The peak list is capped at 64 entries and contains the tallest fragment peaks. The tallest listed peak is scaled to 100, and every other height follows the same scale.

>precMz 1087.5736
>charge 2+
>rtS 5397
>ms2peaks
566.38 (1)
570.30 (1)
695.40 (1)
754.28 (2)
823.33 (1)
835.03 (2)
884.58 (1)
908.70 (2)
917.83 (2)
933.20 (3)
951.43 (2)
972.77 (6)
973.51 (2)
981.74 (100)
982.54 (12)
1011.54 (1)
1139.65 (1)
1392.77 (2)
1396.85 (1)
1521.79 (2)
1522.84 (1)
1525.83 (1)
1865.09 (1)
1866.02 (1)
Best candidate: VLPPELEEQKQEALEFFK
Reliability: 99%
Modifications: none
Formula: C101H156N22O31
Theoretical neutral mass: 2173.1307 Da
Intensity explained: 74%
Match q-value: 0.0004
Organism: Mesomycoplasma hyopneumoniae
Observed mass: 2173.133 Da
Labelled peaks:
* 570.30 = y_4
* 933.20 = y_15^2
* 972.77 = y_16-H2O^2
* 981.74 = y_16^2
* 1011.54 = y_8

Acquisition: The study's record names Mesomycoplasma hyopneumoniae 232 and Mycoplasma feriruminatoris. Sample conditions: strain: 232; material: cells; medium: Hayflick medium without glucose with 0.5% sodium pyruvate; time: 48 h growth. Peptides were generated by digestion with trypsin. Data were collected with CID fragmentation on LTQ Orbitrap Velos. Low-resolution MS/MS; allow 0.5 m/z on fragment masses.